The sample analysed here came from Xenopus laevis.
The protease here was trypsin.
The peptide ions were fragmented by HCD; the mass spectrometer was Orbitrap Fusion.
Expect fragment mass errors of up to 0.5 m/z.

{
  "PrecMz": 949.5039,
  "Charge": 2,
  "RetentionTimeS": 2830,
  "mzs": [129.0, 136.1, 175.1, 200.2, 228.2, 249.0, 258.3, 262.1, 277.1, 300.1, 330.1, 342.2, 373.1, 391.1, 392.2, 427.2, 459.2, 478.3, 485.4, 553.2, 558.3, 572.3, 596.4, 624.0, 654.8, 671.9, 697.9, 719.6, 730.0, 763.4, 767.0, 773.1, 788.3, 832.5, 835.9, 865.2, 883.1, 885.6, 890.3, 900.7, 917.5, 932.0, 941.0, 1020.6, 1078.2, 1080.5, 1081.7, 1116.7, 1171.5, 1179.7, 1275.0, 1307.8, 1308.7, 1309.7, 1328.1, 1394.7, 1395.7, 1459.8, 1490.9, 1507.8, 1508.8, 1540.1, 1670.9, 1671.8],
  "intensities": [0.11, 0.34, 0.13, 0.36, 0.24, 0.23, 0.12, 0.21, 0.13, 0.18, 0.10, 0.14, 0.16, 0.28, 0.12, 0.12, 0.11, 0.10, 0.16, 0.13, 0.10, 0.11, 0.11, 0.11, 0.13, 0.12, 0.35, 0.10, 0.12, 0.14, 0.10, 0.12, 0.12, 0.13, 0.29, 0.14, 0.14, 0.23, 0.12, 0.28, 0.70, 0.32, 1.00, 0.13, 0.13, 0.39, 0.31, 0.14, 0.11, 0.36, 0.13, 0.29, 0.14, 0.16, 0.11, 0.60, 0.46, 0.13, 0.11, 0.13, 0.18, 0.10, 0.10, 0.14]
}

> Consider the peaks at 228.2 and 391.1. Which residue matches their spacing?
Observed difference: 162.9. Matching residue: tyrosine (Y). Residue mass: 163.1.

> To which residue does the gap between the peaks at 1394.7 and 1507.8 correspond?
With a residue mass of 113.1, leucine or isoleucine (L/I) matches the gap of 113.1.

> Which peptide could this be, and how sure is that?
QVYISQVSTEKEFLAR (0.99)

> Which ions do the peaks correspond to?
ion	m/z
y(1)	175.1
y(6)	763.4
y(9)	1080.5
y(10)	1179.7
y(11)	1307.8
y(12)	1394.7
y(12)^2	697.9
y(13)	1507.8
y(14)	1670.9
y(14)^2	835.9
y(15)^2	885.6
b(2)	228.2
b(3)	391.1
y(3)-NH3	342.2
b(3)-H2O	373.1
a(2)	200.2
imm. Y	136.1
y(9)+i	1081.7
y(11)+i	1308.7
y(12)+i	1395.7